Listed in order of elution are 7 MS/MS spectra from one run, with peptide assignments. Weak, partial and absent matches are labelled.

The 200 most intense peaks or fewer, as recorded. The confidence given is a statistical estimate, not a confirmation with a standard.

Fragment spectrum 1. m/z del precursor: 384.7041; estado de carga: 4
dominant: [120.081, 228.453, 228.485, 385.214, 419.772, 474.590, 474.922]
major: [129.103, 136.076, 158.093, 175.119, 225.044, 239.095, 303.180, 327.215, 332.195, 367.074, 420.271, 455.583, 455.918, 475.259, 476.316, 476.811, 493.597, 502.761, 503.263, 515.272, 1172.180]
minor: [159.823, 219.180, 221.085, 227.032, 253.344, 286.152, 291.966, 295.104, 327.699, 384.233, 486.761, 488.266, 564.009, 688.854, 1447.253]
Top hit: no reliable match
Neutral mass: 1534.787 Da

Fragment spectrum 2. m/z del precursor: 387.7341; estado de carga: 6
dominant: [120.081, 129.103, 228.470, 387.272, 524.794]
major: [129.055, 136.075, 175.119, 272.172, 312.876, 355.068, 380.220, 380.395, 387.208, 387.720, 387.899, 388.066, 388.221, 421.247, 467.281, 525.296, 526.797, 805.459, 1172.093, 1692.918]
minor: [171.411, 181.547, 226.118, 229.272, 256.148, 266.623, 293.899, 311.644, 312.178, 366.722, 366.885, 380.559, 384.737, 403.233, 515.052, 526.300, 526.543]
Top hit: not identified
Neutral mass: 2320.361 Da

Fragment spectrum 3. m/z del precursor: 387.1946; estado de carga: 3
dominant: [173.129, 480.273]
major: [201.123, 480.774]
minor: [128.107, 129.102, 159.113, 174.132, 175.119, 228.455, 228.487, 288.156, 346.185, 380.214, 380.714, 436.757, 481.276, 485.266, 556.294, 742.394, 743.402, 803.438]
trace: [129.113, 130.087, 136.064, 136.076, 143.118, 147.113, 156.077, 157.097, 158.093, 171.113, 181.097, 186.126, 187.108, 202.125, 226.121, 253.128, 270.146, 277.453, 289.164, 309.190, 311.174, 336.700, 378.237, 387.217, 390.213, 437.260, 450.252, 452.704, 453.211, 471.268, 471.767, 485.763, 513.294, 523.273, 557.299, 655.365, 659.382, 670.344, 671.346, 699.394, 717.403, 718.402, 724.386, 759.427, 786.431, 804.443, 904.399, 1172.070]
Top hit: VGVSM(ox)FNRPH
Probability correct: 75%
Other possibilities: none in contention
Neutral mass: 1158.562 Da
Assigned peaks:
156.077  y1
253.128  y2
523.273  y4
670.344  y5
904.399  y7
452.704  y7²⁺
157.097  b2
129.102  a2
129.113  immonium R
671.346  y5 13C

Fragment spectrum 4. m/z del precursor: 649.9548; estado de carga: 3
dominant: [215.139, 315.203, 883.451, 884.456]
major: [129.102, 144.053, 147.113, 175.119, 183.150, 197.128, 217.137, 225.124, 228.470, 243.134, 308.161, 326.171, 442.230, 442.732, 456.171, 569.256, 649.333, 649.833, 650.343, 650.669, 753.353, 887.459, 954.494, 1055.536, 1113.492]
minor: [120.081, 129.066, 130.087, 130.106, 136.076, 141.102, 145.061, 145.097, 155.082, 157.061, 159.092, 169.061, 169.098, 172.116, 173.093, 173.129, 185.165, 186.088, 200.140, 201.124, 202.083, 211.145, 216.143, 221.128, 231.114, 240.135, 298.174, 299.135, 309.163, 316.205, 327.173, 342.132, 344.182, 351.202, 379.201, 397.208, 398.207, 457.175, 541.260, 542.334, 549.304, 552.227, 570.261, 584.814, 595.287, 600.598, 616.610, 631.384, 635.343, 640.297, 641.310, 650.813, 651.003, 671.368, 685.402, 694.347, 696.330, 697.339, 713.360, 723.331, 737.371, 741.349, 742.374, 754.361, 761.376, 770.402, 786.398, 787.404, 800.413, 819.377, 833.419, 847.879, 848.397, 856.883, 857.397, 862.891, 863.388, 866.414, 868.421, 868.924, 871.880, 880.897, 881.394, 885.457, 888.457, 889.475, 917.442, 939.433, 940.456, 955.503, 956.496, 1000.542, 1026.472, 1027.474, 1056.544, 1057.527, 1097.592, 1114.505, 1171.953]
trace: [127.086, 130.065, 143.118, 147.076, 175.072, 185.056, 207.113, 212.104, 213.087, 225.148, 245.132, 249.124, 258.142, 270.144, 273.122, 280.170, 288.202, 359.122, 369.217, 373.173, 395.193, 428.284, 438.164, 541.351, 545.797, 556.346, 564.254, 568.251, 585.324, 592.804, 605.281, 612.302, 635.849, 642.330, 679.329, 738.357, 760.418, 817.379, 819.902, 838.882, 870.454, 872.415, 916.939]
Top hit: unidentified
Neutral mass: 1946.843 Da
Part of the spectrum fits: ELTAPDENIPAK (2+), giving y1 147.113, b2 243.134, y3 315.203, b3 344.182, y4 428.284, y6 671.368, y7 786.398, y8 883.451, y9 954.494, y10 1055.536

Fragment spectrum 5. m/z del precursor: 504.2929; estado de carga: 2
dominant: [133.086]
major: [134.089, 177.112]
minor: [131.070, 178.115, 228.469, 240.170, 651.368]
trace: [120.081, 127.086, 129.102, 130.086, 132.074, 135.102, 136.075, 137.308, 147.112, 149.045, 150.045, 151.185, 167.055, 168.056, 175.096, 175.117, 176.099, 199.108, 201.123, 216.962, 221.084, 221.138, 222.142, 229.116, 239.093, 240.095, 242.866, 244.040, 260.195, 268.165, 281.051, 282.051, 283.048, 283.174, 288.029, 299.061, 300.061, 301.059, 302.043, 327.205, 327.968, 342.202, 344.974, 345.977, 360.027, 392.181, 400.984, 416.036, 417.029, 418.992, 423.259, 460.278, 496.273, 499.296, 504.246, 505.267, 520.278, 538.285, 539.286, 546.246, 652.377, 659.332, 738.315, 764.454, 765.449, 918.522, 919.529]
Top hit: unknown
Neutral mass: 1006.571 Da

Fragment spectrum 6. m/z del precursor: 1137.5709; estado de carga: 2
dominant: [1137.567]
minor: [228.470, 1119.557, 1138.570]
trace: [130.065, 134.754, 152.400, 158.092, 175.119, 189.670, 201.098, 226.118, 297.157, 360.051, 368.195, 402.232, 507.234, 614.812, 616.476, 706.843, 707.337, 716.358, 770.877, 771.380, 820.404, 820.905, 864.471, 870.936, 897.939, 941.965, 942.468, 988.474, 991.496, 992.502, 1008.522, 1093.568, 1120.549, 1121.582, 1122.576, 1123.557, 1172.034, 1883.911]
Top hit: no peptide assigned
Neutral mass: 2273.127 Da

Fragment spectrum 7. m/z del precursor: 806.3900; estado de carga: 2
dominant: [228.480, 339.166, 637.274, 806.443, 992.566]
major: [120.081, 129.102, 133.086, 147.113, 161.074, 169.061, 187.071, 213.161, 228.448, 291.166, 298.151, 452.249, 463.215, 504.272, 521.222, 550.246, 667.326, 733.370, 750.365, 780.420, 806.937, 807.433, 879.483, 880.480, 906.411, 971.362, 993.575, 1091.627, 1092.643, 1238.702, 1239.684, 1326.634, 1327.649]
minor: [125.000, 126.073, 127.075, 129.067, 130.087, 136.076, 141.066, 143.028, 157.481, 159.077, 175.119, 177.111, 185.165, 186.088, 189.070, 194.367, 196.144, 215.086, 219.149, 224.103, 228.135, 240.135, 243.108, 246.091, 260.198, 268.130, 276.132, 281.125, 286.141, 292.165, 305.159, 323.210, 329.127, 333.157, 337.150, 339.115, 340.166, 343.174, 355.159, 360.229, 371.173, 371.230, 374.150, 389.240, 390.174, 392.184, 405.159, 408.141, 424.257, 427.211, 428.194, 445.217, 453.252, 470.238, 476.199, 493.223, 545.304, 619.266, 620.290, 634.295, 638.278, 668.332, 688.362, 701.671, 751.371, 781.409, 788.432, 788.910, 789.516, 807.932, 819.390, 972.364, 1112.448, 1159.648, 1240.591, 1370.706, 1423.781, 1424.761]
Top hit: QGGMFLTRAMSGNNK
Probability correct: 40%
Other possibilities: none in contention
Neutral mass: 1610.765 Da
Assigned peaks:
147.113  y1
186.088  b2
243.108  b3
374.150  b4
521.222  b5
634.295  b6
129.102  y1-H2O
130.087  y1-NH3
733.370  y14-H2O²⁺
169.061  b2-NH3
493.223  a5
120.081  immonium F
Probably mixed in: GMGGAFVLVLYDEIK (2+), giving b2 189.070, b3 246.091, y2 260.198, y3 389.240, b7 620.290, y5 667.326, y6 780.420, y7 879.483, y8 992.566, y10 1238.702, y13 1423.781

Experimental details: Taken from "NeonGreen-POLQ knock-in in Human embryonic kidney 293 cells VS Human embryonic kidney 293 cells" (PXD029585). Taxonomy: Homo sapiens. The sample: strain: HEK-293T; material: nuclear extract; extract: mNeonGreen-Trap immunoprecipitation. Cleavage enzyme: trypsin. Spectra from Orbitrap Exploris 480, fragmentation method HCD.